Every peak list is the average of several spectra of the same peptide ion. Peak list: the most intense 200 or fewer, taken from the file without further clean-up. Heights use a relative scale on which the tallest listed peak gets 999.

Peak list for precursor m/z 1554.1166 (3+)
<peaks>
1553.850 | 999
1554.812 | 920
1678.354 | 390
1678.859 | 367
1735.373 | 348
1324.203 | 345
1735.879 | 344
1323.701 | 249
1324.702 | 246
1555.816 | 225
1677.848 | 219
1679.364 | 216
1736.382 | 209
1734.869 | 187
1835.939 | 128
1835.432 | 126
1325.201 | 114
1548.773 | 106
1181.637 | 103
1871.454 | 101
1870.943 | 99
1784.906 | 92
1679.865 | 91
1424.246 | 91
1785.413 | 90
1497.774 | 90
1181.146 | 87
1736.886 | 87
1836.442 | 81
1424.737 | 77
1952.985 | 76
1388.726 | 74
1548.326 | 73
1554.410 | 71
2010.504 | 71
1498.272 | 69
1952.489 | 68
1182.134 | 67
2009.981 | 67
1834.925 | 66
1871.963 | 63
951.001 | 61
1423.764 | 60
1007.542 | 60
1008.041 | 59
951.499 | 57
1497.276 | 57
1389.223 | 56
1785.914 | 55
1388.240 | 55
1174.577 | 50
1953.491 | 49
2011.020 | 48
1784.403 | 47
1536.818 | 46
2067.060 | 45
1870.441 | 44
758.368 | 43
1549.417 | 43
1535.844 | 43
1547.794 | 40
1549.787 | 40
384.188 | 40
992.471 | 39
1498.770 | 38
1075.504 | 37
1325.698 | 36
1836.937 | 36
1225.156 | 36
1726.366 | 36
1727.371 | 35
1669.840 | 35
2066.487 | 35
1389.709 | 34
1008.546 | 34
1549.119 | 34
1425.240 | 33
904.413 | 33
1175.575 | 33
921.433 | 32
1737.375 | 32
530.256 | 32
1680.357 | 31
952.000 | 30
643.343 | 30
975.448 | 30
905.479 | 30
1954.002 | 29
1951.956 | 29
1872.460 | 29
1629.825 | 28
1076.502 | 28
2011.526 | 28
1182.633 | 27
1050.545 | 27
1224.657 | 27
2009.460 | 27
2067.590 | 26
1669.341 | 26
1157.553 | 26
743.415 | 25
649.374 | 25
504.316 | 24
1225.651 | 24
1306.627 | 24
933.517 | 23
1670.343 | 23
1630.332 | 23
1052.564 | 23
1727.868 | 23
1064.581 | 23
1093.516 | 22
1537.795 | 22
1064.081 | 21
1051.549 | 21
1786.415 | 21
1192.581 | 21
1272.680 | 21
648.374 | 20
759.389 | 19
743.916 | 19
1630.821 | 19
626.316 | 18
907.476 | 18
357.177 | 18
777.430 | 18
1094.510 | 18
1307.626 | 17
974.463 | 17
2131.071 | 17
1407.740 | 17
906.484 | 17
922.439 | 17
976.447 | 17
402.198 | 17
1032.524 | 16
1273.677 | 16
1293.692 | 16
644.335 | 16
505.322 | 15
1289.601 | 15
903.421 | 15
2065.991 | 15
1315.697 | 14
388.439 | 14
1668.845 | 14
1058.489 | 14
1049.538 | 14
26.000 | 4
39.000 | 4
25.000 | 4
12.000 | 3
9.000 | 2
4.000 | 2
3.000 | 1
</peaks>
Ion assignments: 933.517 (y9) | 1272.680 (y12 +PIE) | 743.415 (y14++ +GR) | 907.476 (y17++ +AQE) | 951.001 (y18++ +S) | 1007.542 (y19++ +I) | 1064.081 (y20++ +I) | 1181.146 (y22++ +PH) | 1224.657 (y23++ +S) | 1323.701 (y25++ +PT) | 1388.240 (y26++ +E) | 1423.764 (y27++ +A) | 1497.276 (y28++ +F) | 1547.794 (y29++ +T) | 1677.848 (y31++ +PY) | 1734.869 (y32++ +N) | 1784.403 (y33++ +V) | 1834.925 (y34++ +T) | 1870.441 (y35++ +A) | 1951.956 (y36++ +Y) | 2009.460 (y37++ +D) | 2065.991 (y38++ +L) | 402.198 (b4) | 530.256 (b5 +Q) | 643.343 (b6 +L) | 758.368 (b7 +D) | 921.433 (b8 +Y) | 992.471 (b9 +A) | 1093.516 (b10 +T) | 1192.581 (b11 +V) | 1306.627 (b12 +N) | 1668.845 (y31-H2O++) | 1726.366 (y32-NH3++) | 384.188 (b4-H2O) | 626.316 (b6-NH3) | 903.421 (b8-H2O) | 904.413 (b8-NH3) | 974.463 (b9-H2O) | 975.448 (b9-NH3) | 1075.504 (b10-H2O) | 1174.577 (b11-H2O) | 1289.601 (b12-NH3) | 357.177 (int QLD) | 644.335 (b6 isotope) | 743.916 (y14++ isotope) | 922.439 (b8 isotope) | 951.499 (y18++ isotope) | 952.000 (y18++ 2nd isotope) | 976.447 (b9-NH3 isotope) | 1008.041 (y19++ isotope) | 1008.546 (y19++ 2nd isotope) | 1064.581 (y20++ isotope) | 1076.502 (b10-H2O isotope) | 1094.510 (b10 isotope) | 1175.575 (b11-H2O isotope) | 1181.637 (y22++ isotope) | 1182.134 (y22++ 2nd isotope) | 1182.633 (y22++ 3rd isotope) | 1225.156 (y23++ isotope) | 1225.651 (y23++ 2nd isotope) | 1273.677 (y12 isotope) | 1307.626 (b12 isotope) | 1324.203 (y25++ isotope) | 1324.702 (y25++ 2nd isotope) | 1325.201 (y25++ 3rd isotope) | 1388.726 (y26++ isotope) | 1389.223 (y26++ 2nd isotope) | 1389.709 (y26++ 3rd isotope) | 1424.246 (y27++ isotope) | 1424.737 (y27++ 2nd isotope) | 1425.240 (y27++ 3rd isotope) | 1497.774 (y28++ isotope) | 1498.272 (y28++ 2nd isotope) | 1498.770 (y28++ 3rd isotope) | 1669.341 (y31-H2O++ isotope) | 1669.840 (y31-H2O++ 2nd isotope) | 1670.343 (y31-H2O++ 3rd isotope) | 1678.354 (y31++ isotope) | 1678.859 (y31++ 2nd isotope) | 1679.364 (y31++ 3rd isotope) | 1735.373 (y32++ isotope) | 1735.879 (y32++ 2nd isotope) | 1736.382 (y32++ 3rd isotope) | 1784.906 (y33++ isotope) | 1785.413 (y33++ 2nd isotope) | 1785.914 (y33++ 3rd isotope) | 1835.432 (y34++ isotope) | 1835.939 (y34++ 2nd isotope) | 1836.442 (y34++ 3rd isotope) | 1870.943 (y35++ isotope) | 1871.454 (y35++ 2nd isotope) | 1871.963 (y35++ 3rd isotope) | 1952.489 (y36++ isotope) | 1952.985 (y36++ 2nd isotope) | 1953.491 (y36++ 3rd isotope) | 2009.981 (y37++ isotope) | 2010.504 (y37++ 2nd isotope) | 2011.020 (y37++ 3rd isotope) | 2066.487 (y38++ isotope)
Plausible peptides:
1. NSSLQLDYATVNPYTFAEPTSPHIISAQEGRPIESLVMSAGLR	0.99
Explained intensity: 66% | Protein: ATP-dependent dethiobiotin synthetase BioD 1 (bioD1, P13000) | Position in protein: 62-104 | Species: Escherichia coli | Order not fixed by the main ion series: N1-L4, P13-Y14, P19-T20, P22-H23, A27-E29, G30-R31, P32-E34, S35-R43

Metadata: This one is from Escherichia coli. Ions fragmented via HCD.